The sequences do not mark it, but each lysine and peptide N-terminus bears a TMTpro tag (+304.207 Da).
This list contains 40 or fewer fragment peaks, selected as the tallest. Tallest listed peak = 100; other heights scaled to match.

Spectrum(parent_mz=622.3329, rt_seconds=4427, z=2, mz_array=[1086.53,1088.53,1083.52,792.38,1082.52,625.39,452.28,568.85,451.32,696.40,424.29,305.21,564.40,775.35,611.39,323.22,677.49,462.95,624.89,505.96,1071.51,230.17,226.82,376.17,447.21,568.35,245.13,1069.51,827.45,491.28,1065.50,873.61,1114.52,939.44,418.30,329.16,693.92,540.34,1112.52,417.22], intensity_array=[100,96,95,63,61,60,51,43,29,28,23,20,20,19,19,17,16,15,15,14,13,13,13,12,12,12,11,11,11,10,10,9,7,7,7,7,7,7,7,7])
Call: FPFMANGR (90%)
PTMs: only the fixed ones
Molecular formula: C51[13C]7H87N13[15N]2O13S
Monoisotopic mass: 1242.6504 Da
Precursor mass error: +0.7 ppm
Explained intensity: 25%
Bonds covered: 3 of 7
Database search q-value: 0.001
Residues the ladder does not order: P2-F3, A5-R8
Ion assignments:
305.21 → intact tag
329.16 → y3-NH3
376.17 → internal PFM
417.22 → y4
424.29 → a1
447.21 → internal PFMA
452.28 → b1
696.40 → b3
775.35 → y7-NH3
792.38 → y7
827.45 → b4

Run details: Source species: Bdellovibrio bacteriovorus HD100. Sample conditions: strain: HD100 and K-12 MG1655; material: cell pellet; genotype: wild type; medium: Ca/HEPES buffer. Enzyme: trypsin. Source instrument: Orbitrap Fusion Lumos.